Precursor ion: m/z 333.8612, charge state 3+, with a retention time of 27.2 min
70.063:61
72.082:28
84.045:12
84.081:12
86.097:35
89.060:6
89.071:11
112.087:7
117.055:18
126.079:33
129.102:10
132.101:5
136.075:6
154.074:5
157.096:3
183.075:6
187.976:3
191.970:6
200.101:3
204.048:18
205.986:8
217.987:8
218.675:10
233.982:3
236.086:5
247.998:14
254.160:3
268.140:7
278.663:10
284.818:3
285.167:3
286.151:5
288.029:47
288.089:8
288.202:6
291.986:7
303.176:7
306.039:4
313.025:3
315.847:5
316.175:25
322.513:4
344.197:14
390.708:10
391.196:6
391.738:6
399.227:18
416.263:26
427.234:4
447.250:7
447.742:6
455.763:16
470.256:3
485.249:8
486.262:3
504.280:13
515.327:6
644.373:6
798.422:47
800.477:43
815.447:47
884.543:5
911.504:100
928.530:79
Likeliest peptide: AQREVQRL
Estimated confidence: firm
Competing matches: nothing close
Mods: none
Formula: C41H74N16O13
Monoisotopic mass: 998.5621 Da
Precursor mass error: -0.4 ppm
Explained intensity: 45%
Precursor neutral mass: 998.562 Da
Residues whose order the peaks leave open: none
Peak labels: 72.082 [immonium V]; 84.045 [immonium E-18]; 86.097 [immonium L/I]; 112.087 [immonium R-17]; 132.101 [y1]; 183.075 [b2-17]; 200.101 [b2]; 268.140 [internal-RE-18]; 285.167 [internal-QR]; 286.151 [internal-RE]; 288.202 [y2]; 391.738 [y6-18^2]; 399.227 [y3-17]; 416.263 [y3]; 455.763 [y7-18^2]; 485.249 [b4]; 515.327 [y4]; 644.373 [y5]; 800.477 [y6]; 911.504 [y7-17]; 928.530 [y7]

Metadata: Species sampled: Homo sapiens. Sample details: extract: MHC class I immunoprecipitated peptides. Enzyme: none (no digestion step). These spectra were measured on orbitrap.